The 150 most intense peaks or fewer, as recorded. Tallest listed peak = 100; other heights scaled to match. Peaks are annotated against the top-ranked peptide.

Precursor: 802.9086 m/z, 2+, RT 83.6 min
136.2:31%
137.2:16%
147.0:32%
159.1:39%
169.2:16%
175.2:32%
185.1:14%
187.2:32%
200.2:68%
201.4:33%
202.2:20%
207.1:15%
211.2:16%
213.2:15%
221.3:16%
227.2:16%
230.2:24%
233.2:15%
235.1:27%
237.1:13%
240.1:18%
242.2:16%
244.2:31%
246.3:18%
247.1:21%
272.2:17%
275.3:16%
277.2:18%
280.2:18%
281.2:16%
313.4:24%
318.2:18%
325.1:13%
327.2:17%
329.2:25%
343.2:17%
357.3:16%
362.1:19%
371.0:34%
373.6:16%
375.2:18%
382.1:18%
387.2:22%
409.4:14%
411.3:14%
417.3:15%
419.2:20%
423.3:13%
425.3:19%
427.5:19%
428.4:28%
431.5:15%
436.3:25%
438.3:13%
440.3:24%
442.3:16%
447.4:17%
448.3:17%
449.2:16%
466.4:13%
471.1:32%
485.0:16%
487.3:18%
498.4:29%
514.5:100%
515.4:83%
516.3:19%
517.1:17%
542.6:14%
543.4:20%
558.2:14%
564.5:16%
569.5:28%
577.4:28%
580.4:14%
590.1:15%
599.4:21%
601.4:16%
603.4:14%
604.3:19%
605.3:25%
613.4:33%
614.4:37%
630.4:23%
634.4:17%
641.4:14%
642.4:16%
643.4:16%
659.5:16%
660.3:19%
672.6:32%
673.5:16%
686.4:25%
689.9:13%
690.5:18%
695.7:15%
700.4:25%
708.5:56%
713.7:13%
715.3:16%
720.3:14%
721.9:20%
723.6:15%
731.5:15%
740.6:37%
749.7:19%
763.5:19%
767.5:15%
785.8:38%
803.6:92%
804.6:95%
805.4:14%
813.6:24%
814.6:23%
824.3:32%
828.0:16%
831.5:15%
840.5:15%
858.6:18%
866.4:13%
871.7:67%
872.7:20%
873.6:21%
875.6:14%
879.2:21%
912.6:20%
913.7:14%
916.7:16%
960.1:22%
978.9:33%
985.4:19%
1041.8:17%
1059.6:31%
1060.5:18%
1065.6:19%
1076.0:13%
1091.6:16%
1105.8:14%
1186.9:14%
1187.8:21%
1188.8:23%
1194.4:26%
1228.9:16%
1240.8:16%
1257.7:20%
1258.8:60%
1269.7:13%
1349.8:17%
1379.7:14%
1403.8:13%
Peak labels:
175.2	y1+
207.1	a2+
235.1	b2+
417.3	y3+
419.2	b4+
514.5	y4+
613.4	y5+
840.5	y7+
1091.6	b10+
1257.7	y11+
Match: YAIADC[Carbamidomethyl]ANIVPELR
Confidence in the match: 0.90
Mods: carbamidomethylation on C6; Mass error: -0.1 ppm; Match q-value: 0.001; Protein: Peptide ABC transporter, ATP-binding protein (DR_1567, Q9RU28); Observed mass: 1603.803 Da; Order taken from the database: Y1-A2, D5-A7, N8-I9, E12-L13

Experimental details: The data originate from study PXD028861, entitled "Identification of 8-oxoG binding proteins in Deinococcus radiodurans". Source species: Deinococcus radiodurans R1 = ATCC 13939 = DSM 20539. Conditions of this sample: strain: R1 (ATCC 13939); material: whole-cell lysate; genotype: wild type; treatment: 8-oxoG-modified RNA bait; medium: TGY; time: harvested at OD600 0.8; extract: RNA affinity pull-down eluate. Proteins were cut into peptides with trypsin. The experiment used HCD for fragmentation. Fragment masses are of low resolution, good to about 0.5 m/z.